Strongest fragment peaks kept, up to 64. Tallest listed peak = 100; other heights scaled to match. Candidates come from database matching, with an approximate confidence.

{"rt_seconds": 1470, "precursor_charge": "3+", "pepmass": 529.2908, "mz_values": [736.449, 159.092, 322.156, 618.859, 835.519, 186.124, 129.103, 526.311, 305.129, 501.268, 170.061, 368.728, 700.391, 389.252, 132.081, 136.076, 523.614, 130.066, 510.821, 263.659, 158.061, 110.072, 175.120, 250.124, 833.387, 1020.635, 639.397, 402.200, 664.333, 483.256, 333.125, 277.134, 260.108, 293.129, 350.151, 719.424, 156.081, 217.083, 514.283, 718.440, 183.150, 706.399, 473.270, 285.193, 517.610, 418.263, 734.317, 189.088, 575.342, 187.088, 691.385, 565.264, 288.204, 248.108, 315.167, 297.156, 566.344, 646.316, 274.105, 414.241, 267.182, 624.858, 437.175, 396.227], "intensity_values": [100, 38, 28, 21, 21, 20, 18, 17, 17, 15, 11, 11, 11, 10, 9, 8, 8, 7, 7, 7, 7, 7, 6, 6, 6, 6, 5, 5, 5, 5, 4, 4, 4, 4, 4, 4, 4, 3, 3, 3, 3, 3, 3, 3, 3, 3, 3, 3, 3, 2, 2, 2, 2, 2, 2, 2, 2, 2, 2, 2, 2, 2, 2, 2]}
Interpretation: WYSEGKVPLHTLR (99%)
Modified residues: none; Formula: C74H112N20O19; Precursor error: +5.9 ppm; Backbone bonds with an ion: 11 of 12; Cleavage: one end was not made by the enzyme
Assigned peaks: 736.449 y6 | 159.092 imm W | 322.156 a2 | 618.859 y11²⁺ | 835.519 y7 | 186.124 y3-H2O²⁺ | 526.311 y4 | 368.728 y6²⁺ | 700.391 y12²⁺ | 389.252 y3 | 136.076 imm Y | 523.614 precursor-NH3³⁺ | 510.821 y9²⁺ | 263.659 y4²⁺ | 110.072 imm H | 175.120 y1 | 833.387 b7-NH3 | 1020.635 y9 | 639.397 y5 | 402.200 internal SEGK | 350.151 b2 | 719.424 y6-NH3 | 217.083 internal SE | 718.440 y6-H2O | 285.193 internal GKV | 418.263 y7²⁺ | 734.317 b6-NH3 | 189.088 internal SE-CO | 575.342 y10²⁺ | 691.385 y12-H2O²⁺ | 288.204 y2 | 315.167 internal EGK | 297.156 internal EGK-H2O | 274.105 internal SEG

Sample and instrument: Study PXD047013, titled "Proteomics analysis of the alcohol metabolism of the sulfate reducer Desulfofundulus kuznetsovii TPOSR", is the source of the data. The sample under study is from Desulfofundulus sp. TPOSR. Sample conditions: strain: TPOSR (DSM 110707); genome: GCF_011393055.1; material: cells; treatment: lactate (20 mM) as electron donor; time: mid-exponential phase. The protease used was trypsin. Instrument: Orbitrap Exploris 480, HCD.